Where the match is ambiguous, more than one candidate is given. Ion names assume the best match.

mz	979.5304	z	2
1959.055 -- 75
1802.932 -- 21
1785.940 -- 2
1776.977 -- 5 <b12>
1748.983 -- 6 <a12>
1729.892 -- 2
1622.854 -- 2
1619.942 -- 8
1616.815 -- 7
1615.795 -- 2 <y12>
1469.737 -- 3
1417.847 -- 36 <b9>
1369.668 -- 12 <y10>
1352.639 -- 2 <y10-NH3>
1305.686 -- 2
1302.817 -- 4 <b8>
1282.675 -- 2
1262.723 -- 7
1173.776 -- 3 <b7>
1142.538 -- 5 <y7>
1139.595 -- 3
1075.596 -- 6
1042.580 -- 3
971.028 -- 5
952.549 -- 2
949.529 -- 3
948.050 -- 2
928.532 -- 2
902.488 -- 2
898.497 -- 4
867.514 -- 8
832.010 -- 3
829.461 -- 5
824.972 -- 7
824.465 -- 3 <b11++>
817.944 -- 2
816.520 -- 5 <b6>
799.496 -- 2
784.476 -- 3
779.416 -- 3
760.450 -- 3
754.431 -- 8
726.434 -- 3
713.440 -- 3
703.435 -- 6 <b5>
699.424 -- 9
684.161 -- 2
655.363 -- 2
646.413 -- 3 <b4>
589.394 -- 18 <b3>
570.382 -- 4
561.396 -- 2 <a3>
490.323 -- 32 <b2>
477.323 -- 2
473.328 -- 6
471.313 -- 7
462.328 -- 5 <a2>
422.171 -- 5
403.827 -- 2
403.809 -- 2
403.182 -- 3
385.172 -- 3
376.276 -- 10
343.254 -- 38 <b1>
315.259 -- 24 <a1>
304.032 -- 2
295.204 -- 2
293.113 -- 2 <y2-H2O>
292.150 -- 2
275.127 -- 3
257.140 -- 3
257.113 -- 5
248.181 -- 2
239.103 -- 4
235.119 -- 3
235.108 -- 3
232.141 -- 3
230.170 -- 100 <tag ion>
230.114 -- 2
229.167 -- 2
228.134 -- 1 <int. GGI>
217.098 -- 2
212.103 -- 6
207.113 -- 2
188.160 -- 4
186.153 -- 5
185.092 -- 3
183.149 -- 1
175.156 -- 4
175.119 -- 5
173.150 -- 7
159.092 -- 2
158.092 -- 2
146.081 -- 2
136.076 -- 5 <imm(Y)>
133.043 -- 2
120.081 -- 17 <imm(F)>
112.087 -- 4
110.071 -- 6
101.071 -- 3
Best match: (+229.16)-IFVGGIK(+229.16)EDTEEY - 99%
Elemental formula: C84[13C]8H142N16[15N]2O28; Bond coverage: 11 of 12; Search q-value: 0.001; From protein: Heterogeneous nuclear ribonucleoprotein A3 (HNRNPA3, P51991); Location: 128-140; Species: Homo sapiens; Measured neutral mass: 1957.046 Da; Specificity: one end was not made by the enzyme; Order not shown by the fragments: T10-E11

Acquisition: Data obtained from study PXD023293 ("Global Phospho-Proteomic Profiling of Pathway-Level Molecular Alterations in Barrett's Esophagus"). The sample comes from Homo sapiens. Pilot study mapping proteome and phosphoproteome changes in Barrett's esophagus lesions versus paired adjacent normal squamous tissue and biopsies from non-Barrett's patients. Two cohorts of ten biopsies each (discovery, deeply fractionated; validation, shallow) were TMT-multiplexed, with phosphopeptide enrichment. The peptides come from proteins digested with trypsin. Run on Q Exactive HF-X. Fragments with a clear isotope pattern were recalculated as singly charged ions.